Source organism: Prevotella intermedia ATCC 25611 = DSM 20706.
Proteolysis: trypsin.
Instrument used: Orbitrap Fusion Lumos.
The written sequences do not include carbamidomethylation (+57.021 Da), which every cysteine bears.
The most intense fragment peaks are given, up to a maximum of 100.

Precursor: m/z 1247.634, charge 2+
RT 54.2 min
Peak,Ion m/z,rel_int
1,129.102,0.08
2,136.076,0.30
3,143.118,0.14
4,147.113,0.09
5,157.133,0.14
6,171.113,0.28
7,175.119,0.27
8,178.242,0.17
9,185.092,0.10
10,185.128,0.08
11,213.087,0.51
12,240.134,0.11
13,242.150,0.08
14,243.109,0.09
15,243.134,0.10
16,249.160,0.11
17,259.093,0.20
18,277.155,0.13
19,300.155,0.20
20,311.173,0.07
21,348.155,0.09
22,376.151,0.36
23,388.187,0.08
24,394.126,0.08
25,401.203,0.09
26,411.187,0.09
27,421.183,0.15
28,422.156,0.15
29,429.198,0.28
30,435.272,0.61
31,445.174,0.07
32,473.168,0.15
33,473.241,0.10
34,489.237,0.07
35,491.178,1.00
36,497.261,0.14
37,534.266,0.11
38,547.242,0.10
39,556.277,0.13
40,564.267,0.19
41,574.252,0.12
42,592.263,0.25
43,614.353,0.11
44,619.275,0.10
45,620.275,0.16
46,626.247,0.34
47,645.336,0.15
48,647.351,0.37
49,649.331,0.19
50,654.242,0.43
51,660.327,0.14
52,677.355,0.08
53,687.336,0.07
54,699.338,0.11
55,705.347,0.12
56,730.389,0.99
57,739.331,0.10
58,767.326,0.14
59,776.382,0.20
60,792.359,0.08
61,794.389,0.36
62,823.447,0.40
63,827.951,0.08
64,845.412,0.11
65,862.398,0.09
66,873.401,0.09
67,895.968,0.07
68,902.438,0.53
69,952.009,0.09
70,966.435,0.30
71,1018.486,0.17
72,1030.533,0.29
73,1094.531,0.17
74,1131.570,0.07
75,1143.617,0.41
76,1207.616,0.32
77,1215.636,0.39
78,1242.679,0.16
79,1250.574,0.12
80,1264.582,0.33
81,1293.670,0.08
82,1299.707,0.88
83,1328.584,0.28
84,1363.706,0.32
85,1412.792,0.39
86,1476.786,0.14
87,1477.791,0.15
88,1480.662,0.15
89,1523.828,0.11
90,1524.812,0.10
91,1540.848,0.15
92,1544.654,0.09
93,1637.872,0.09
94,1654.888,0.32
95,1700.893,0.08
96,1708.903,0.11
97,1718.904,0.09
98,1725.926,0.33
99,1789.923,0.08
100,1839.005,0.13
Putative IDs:
1) GLEEYLANQLGVLKGDM[Oxidation]PDFIR	0.99
Modifications: oxidation on M17; Molecular formula: C111H176N28O35S; Measured neutral mass: 2493.253 Da; Stretches of unproven order: G1-L2, N8-Q9, G11-V12, G15-D16, P18-D19, F20-I21
Explained peaks:
y13-NH3(2+) 730.39
y12-CH4SO 1299.71
y3 435.27
y8-CH4SO 902.44
y10-CH4SO 1143.62
prec-CH4SO(2+) 1215.64
y13-CH4SO 1412.79
y5 647.35
y6 794.39
y16-CH4SO 1725.93
y15-CH4SO 1654.89
y10 1207.62
y12 1363.71
y8 966.44
Imm-Y 136.08
y9-CH4SO 1030.53
b2 171.11
b4 429.20
y1 175.12
b5 592.26
b3 300.16
b7 776.38
a5 564.27
b9 1018.49
y9 1094.53
y11-CH4SO 1242.68
y11-NH3(2+) 645.34
y14-CH4SO 1540.85
y13 M+1 1477.79
internal-EEY 422.16
a2 143.12
y13 1476.79
y17-CH4SO 1839.01
b5-H2O 574.25
b6 705.35
y7-CH4SO 845.41
internal-PDFI 473.24
y15 1718.90
b8-NH3 873.40
a4 401.20
y17(2+) 952.01
b4-H2O 411.19
y16 1789.92
a6 677.36
b16 1700.89
b10 1131.57
b6-H2O 687.34